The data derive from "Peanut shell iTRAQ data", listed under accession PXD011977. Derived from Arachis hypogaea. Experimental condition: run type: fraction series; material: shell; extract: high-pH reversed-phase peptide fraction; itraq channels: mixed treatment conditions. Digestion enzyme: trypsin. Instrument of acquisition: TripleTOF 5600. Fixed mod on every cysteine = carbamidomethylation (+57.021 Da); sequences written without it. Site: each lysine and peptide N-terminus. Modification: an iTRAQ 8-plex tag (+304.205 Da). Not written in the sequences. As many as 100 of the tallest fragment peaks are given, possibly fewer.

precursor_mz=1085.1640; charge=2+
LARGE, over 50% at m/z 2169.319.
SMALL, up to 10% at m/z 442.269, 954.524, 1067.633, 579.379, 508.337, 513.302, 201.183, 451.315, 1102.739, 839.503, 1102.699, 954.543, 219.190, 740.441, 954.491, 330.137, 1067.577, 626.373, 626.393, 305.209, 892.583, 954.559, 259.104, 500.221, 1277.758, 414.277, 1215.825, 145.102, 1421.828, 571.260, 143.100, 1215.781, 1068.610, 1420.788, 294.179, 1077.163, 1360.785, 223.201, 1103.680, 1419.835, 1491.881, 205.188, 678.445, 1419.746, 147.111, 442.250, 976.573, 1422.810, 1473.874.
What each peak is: y1 at 451.315; y2 at 508.337; y3 at 579.379; y4 at 678.445; y6 at 892.583; y8 at 1102.699; y9 at 1215.781; b1 at 442.269; b2 at 513.302; b3 at 626.393; b4 at 740.441; b5 at 839.503; b6 at 954.524; b7 at 1067.633; b9 at 1277.758; b11 at 1491.881; b10-H2O at 1360.785; b11-H2O at 1473.874; a1 at 414.277; parent at 2169.319
Best candidate: HALNVDIPITLVAGK, probability 0.99
Molecular formula: C85[13C]14H169N25[15N]2O26; Monoisotopic mass: 2168.3142 Da; Precursor error: -0.4 ppm; Bond coverage: 12 of 14; Source protein: Beta-galactosidase (Ahy_A08g039298, A0A445BVV8); Position in protein: 548-562; Organism: Arachis hypogaea